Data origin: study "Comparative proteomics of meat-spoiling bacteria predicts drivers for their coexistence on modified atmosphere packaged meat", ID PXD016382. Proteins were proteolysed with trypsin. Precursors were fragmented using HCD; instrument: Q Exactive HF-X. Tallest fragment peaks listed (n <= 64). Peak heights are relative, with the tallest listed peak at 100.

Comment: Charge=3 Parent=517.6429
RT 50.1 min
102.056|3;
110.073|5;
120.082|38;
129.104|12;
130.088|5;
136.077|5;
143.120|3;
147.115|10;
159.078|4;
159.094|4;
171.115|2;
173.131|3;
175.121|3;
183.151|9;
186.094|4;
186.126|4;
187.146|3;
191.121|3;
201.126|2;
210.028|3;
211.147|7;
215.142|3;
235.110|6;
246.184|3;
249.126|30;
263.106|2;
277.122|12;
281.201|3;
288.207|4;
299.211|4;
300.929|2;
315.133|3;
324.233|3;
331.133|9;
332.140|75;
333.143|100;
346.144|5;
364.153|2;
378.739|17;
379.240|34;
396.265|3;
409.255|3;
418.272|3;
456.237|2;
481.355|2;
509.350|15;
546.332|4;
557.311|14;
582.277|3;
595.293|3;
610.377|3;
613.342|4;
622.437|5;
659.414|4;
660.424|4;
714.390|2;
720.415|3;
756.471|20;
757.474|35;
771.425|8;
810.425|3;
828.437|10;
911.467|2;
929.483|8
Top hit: GKLPIITGGTGFYVK
Reliability: near certain, 99%
Mods: none; Theoretical neutral mass: 1549.8868 Da; Error: +12.9 ppm; Bonds covered: 10 of 14; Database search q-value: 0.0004; Order not shown by the fragments: G1-K2, G11-Y13
Identified fragments:
102.056|3 ?;
110.073|5 ?;
120.082|38 imm(F);
129.104|12 y1-H2O+;
130.088|5 y1-NH3+;
136.077|5 imm(Y);
143.120|3 ?;
147.115|10 y1+;
159.078|4 ?;
159.094|4 ?;
171.115|2 ?;
173.131|3 ?;
175.121|3 ?;
183.151|9 ?;
186.094|4 ?;
186.126|4 b2+;
187.146|3 ?;
191.121|3 ?;
201.126|2 ?;
210.028|3 ?;
211.147|7 ?;
215.142|3 ?;
235.110|6 ?;
246.184|3 y2+;
249.126|30 ?;
263.106|2 ?;
277.122|12 ?;
281.201|3 b3-H2O+;
288.207|4 ?;
299.211|4 b3+;
300.929|2 ?;
315.133|3 ?;
324.233|3 internal LPI;
331.133|9 ?;
332.140|75 ?;
333.143|100 ?;
346.144|5 ?;
364.153|2 ?;
378.739|17 ?;
379.240|34 b4-NH3+;
396.265|3 b4+;
409.255|3 ?;
418.272|3 ?;
456.237|2 y9-H2O++;
481.355|2 a5+;
509.350|15 b5+;
546.332|4 ?;
557.311|14 ?;
582.277|3 ?;
595.293|3 ?;
610.377|3 ?;
613.342|4 y5+;
622.437|5 b6+;
659.414|4 ?;
660.424|4 ?;
714.390|2 y6+;
720.415|3 ?;
756.471|20 ?;
757.474|35 ?;
771.425|8 ?;
810.425|3 y8-H2O+;
828.437|10 y8+;
911.467|2 y9-H2O+;
929.483|8 y9+